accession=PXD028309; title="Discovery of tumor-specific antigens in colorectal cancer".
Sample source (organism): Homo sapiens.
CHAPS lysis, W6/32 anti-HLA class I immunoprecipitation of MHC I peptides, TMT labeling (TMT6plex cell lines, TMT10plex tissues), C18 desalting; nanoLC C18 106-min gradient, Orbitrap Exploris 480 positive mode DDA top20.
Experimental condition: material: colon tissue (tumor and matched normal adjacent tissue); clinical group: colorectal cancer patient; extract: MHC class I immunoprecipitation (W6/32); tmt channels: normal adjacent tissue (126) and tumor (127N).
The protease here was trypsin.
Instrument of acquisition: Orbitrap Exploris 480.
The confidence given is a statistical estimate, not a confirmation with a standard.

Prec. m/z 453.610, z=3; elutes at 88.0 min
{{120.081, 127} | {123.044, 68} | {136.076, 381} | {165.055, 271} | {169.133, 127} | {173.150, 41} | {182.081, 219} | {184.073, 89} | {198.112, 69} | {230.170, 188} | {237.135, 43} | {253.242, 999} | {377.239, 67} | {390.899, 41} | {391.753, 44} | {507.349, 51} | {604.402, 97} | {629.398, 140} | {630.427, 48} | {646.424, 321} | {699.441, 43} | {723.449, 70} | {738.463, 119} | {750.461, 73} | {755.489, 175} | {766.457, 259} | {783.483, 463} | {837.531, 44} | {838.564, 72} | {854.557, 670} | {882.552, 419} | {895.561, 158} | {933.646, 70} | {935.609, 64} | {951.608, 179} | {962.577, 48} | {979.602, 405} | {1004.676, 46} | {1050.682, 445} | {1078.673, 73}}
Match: (tmt)-FLRHVPVVY
ID confidence: 99%
Other contenders: none found
PTMs: a TMT 6/10/11-plex tag on the N-terminus
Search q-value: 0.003
Species: Homo sapiens
Stretches of unproven order: L2-R3
Annotation:
y1: 182.08
b1: 377.24
b3: 646.42
b4: 783.48
b5: 882.55
b6: 979.60
b7: 1078.67
b3-NH3: 629.40
b4-NH3: 766.46
b6-NH3: 962.58
a4: 755.49
a5: 854.56
a6: 951.61
a7: 1050.68
F immonium: 120.08
Y immonium: 136.08
intact tag: 230.17